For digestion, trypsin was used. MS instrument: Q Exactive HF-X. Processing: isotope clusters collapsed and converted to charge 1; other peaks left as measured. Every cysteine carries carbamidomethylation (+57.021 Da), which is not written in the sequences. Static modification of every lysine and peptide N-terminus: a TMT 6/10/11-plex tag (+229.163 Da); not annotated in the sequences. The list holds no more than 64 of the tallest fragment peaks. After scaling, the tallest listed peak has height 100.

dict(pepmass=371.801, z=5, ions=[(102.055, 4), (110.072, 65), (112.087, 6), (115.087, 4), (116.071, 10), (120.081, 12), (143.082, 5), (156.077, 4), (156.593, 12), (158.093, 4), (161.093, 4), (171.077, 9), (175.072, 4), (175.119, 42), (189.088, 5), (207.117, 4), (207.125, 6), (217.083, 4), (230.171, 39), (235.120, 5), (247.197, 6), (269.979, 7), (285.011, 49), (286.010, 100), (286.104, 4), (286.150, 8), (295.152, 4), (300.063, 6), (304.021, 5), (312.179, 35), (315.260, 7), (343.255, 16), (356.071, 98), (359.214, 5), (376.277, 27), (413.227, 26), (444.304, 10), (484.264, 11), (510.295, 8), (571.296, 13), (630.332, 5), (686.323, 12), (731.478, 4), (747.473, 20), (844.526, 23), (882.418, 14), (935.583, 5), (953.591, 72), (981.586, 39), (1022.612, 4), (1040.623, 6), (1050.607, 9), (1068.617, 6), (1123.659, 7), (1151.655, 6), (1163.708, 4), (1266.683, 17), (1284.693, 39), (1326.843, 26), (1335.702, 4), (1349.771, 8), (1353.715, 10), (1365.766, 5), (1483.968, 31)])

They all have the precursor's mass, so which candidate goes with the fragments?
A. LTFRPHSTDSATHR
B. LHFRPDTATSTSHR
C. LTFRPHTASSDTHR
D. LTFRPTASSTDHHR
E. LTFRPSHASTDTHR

A, i.e. LTFRPHSTDSATHR.

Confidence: confident
Peaks accounted for: 175.119 y1 +R, 312.179 y2 +H, 156.593 y2 2+, 413.227 y3 +T, 207.117 y3 2+, 484.264 y4 +A, 571.296 y5 +S, 286.150 y5 2+, 686.323 y6 +D, 343.255 b1 +L, 444.304 b2 +T, 747.473 b4 +FR, 844.526 b5 +P, 981.586 b6 +H, 1068.617 b7 +S, 1284.693 b9 +TD, 158.093 y1-NH3, 295.152 y2-NH3, 1050.607 b7-H2O, 1151.655 b8-H2O, 1266.683 b9-H2O, 1353.715 b10-H2O, 315.260 a1, 953.591 a6, 1040.623 a7, 161.093 internal-ST-CO, 171.077 internal-ST-H2O, 189.088 internal-ST, 207.125 internal-PH-CO, 217.083 internal-TD, 235.120 internal-PH, 110.072 imm. H, 112.087 imm. R-NH3, 120.081 imm. F, 230.171 intact tag